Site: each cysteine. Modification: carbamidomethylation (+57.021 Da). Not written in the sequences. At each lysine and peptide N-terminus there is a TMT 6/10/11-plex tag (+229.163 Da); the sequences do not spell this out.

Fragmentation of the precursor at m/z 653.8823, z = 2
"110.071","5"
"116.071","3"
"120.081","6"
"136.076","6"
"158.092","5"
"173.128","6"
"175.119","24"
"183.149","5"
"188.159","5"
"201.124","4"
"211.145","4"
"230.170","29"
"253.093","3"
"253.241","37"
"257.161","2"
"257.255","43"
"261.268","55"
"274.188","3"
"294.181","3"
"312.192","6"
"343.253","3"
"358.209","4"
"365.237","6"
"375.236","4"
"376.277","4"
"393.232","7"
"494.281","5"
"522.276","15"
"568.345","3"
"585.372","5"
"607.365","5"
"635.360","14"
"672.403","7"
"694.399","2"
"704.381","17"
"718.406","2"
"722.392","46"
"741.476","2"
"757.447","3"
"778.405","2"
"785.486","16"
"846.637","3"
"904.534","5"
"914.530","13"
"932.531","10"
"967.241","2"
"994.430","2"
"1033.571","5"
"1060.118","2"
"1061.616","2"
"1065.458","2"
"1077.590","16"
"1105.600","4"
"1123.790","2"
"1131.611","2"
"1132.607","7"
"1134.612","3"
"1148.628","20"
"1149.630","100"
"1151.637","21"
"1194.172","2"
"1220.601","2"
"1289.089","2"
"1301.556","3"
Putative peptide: YELSPITVR (secure, 99%)
Formula: C57[13C]4H100N13[15N]O17
Intensity explained: 41%
Bonds covered: 7 of 8
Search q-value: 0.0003
Protein: Endoplasmic reticulum-Golgi intermediate compartment protein 1 (MGAL_10B013827, A0A8B6EDP9)
Species: Mytilus galloprovincialis
Measured neutral mass: 1305.750 Da
Stretches of unproven order: P5-I6
Annotation: 722.392 [b4]; 230.170 [intact tag]; 175.119 [y1]; 704.381 [b4-H2O]; 785.486 [y7]; 522.276 [b2]; 635.360 [b3]; 914.530 [y8]; 932.531 [b6]; 672.403 [y6]; 393.232 [b1]; 136.076 [Imm-Y]; 312.192 [PIT internal]; 365.237 [a1]; 607.365 [a3]; 904.534 [a6]; 494.281 [a2]; 585.372 [y5]; 158.092 [y1-NH3]; 1033.571 [b7]; 375.236 [y3]; 358.209 [y3-NH3]; 294.181 [PIT-H2O internal]; 274.188 [y2]; 568.345 [y5-NH3]; 257.161 [y2-NH3]; 694.399 [a4]

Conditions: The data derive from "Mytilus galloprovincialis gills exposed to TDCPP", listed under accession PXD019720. This sample is of Mytilus galloprovincialis origin. Sample details: run type: fraction series; material: gills; mixed conditions: control, solvent control (acetone) and TDCPP 10 µg/L at 7 and 28 days; extract: high pH reversed-phase peptide fraction; fraction: fraction 4. enzyme=trypsin. Acquisition was done on LTQ Orbitrap Elite.